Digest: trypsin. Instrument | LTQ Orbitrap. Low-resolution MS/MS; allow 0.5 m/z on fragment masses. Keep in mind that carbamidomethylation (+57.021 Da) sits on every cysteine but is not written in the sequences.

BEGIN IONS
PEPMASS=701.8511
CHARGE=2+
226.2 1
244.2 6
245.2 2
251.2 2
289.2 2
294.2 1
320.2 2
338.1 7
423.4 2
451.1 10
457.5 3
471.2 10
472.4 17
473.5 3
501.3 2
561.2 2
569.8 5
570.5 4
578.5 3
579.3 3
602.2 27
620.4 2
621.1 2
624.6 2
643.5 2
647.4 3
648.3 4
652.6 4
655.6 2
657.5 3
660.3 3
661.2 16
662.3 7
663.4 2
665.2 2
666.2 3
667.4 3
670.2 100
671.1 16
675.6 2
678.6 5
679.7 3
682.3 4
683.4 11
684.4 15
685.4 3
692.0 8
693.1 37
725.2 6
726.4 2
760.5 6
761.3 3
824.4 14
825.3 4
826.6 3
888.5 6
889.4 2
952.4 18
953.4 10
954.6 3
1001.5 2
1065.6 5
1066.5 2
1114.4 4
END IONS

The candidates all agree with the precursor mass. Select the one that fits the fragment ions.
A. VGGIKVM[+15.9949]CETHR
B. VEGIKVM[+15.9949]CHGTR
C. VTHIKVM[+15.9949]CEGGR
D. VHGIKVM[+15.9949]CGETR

Candidate C, VTHIKVM[+15.9949]CEGGR. Matched b and y ions: 1 for A, 1 for B, 13 for C and 3 for D.

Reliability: very strong, 99%
Fragment assignments: 693.1 (p-18^2), 602.2 (y10^2), 952.4 (y8), 824.4 (y7), 451.1 (b4), 953.4 (y8 13C), 338.1 (b3), 725.2 (y6), 1065.6 (y9), 1114.4 (b9), 579.3 (b5), 660.3 (b6-18), 289.2 (y3), 423.4 (a4), 726.4 (y6 13C), 1066.5 (y9 13C)